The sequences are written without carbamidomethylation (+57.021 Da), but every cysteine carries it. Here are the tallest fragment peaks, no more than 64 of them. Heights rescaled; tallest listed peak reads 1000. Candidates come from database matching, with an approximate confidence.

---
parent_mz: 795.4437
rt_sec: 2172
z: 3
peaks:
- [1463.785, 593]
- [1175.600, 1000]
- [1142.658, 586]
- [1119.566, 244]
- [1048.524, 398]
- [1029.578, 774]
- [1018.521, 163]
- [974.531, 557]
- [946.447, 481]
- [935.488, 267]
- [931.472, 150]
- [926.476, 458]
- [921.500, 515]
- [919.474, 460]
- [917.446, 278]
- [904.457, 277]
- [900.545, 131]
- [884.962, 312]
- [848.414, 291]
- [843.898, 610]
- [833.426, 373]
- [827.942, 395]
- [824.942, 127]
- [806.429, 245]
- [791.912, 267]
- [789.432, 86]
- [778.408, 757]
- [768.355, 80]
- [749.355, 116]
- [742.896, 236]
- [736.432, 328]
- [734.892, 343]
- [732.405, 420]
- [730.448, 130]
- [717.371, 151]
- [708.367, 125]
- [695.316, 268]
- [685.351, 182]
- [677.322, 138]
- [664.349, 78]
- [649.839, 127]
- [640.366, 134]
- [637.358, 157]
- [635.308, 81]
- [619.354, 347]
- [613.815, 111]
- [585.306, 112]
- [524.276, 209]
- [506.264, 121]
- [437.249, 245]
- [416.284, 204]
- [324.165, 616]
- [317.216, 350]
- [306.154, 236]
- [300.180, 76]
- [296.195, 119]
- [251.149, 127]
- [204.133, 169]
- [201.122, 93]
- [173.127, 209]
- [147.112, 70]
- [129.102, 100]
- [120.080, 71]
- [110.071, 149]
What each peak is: immonium H = 110.07, y1-18 = 129.10, y1 = 147.11, LS-28 internal = 173.13, LS internal = 201.12, y2 = 204.13, HL internal = 251.15, b3-18 = 306.15, y3 = 317.22, b3 = 324.17, y4 = 416.28, b4 = 437.25, b5-18 = 506.26, b5 = 524.28, b6-18 = 619.35, PSHLEA internal = 635.31, b6 = 637.36, y12^2 = 640.37, y7 = 730.45, y14^2 = 732.41, b7 = 736.43, b14^2 = 742.90, b15^2 = 778.41, y15^2 = 789.43, y16^2 = 824.94, b16^2 = 827.94, b17^2 = 884.96, y9 = 900.55, b9 = 921.50, b18-18^2 = 926.48, b18^2 = 935.49, y19^2 = 974.53, y10 = 1029.58, y11 = 1142.66, y14 = 1463.79
Possible identities:
#1 SVHLSLVANPSHLEAVNTVVLGK (prob. 0.99)
Mods: none; Formula: C106H178N30O32; Calculated mass: 2383.3223 Da; Mass error: -5.5 ppm; Explained intensity: 58%; Bonds covered: 19 of 22; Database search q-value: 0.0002; Precursor neutral mass: 2383.309 Da

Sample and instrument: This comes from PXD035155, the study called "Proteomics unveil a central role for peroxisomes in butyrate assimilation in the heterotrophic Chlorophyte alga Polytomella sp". The biological material was derived from Polytomella sp. SAG 198.80. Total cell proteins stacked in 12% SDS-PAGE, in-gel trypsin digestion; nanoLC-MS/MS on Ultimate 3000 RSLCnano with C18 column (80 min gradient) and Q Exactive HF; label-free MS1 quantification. Experimental condition: strain: SAG 198.80; material: cells; medium: HAP medium with acetate (1 gC/L); time: exponential growth phase. The proteins had been digested by trypsin. The spectra were recorded on Q Exactive HF.